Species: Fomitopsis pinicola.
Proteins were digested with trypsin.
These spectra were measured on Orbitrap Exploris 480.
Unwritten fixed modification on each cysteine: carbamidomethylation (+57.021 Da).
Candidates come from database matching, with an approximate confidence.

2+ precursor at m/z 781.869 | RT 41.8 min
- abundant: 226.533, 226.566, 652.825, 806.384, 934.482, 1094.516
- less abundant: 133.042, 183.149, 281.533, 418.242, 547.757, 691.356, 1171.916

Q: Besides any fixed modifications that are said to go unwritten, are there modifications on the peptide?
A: Yes, the peptide is modified: acetylation on the N-terminus.

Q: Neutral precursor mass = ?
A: Computed: 1561.723 Da. Method: (m/z − 1.00728) × 2.

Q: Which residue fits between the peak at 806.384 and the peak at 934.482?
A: The distance between the peaks is 128.098, which fits the residue mass of lysine (K), 128.095.

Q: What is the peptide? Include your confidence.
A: [Acetyl]-SEPLCKDCISGVR 0.99

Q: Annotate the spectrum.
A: 1094.516 y9 | 652.825 y11^2+ | 806.384 y7 | 934.482 y8 | 547.757 y9^2+ | 691.356 y6 | 418.242 y4 | 133.042 imm C(cam)

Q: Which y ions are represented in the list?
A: y4, y6, y7, y8, y9 and y11.

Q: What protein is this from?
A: Dienelactone hydrolase domain-containing protein (FOMPIDRAFT_97218, S8E9J1, Fomitopsis schrenkii), residues 2 to 14.

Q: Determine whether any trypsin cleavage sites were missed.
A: 1 skipped, after K6.

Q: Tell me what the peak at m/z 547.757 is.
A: You are looking at y9^2+ at m/z 547.757, which corresponds to the last 9 residues (CKDCISGVR), charge 2+.